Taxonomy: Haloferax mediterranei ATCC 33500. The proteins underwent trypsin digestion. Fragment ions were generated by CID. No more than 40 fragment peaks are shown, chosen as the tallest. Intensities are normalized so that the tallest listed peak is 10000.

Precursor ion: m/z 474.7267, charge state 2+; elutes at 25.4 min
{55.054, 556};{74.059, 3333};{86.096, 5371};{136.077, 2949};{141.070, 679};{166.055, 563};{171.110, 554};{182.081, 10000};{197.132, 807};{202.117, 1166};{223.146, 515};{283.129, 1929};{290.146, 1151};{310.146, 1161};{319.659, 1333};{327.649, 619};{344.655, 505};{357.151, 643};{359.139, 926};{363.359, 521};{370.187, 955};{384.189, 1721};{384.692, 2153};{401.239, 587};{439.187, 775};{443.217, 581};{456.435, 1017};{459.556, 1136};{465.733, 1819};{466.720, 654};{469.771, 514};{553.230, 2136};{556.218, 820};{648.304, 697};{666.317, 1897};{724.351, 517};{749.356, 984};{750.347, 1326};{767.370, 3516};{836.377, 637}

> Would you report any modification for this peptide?
Negative.

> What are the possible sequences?
ATHENITY, fairly high, 95%

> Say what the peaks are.
74.059 (imm. T), 86.096 (imm. L/I), 136.077 (imm. Y), 182.081 (y1), 283.129 (y2), 310.146 (b3), 384.189 (b7^2), 439.187 (b4), 553.230 (b5), 648.304 (b6-18), 666.317 (b6), 749.356 (b7-18), 750.347 (b7-17), 767.370 (b7)

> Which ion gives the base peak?
m/z 182.081 is identified as y1, representing the last residue (Y), charge 1+.

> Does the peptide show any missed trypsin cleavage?
Missed sites: 0.

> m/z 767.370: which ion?
Assignment for m/z 767.370: b7, i.e. the first 7 residues (ATHENIT), charge 1+.